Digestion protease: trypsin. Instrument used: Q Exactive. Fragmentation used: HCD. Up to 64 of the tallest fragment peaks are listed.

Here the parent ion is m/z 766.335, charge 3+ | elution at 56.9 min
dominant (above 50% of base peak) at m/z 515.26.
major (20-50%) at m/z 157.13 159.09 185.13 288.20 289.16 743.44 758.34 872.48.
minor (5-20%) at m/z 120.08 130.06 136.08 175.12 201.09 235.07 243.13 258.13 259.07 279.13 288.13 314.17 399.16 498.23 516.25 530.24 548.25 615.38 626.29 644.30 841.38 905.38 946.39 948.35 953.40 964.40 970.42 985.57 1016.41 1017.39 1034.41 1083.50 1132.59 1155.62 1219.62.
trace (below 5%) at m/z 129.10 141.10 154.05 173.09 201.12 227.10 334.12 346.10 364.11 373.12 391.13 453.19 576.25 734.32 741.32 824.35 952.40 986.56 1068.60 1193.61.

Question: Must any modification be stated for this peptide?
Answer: Yes. Modification list: oxidation on M5 and oxidation on M12.

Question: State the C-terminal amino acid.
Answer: Arginine, R.

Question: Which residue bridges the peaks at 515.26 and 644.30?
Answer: Subtraction gives 129.04, which matches the residue mass of glutamate (E) (129.04).

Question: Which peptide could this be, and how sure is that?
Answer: ALESM(ox)WETWLEM(ox)NEPENR
Conf.: 99%

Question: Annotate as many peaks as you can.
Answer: a_2 157.13; Imm-W 159.09; y_1 175.12; b_2 185.13; int. EP 227.10; int. SM(ox) 235.07; int. LE 243.13; y_4++ 258.13; int. TW 288.13; y_2 289.16; b_3 314.17; int. M(ox)W 334.12; int. ESM(ox)-H2O 346.10; int. ESM(ox) 364.11; int. EM(ox)N-H2O 373.12; int. EM(ox)N 391.13; y_7++ 453.19; y_4-NH3 498.23; y_4 515.26; b_5-H2O 530.24; b_5 548.25; y_5-H2O 626.29; y_5 644.30; b_6 734.32; y_6-NH3 741.32; y_6 758.34; y_7-CH4SO 841.38; y_7 905.38; b_8-H2O 946.39; b_8 964.40; y_8-CH4SO 970.42; y_8-H2O 1016.41; y_8-NH3 1017.39; y_8 1034.41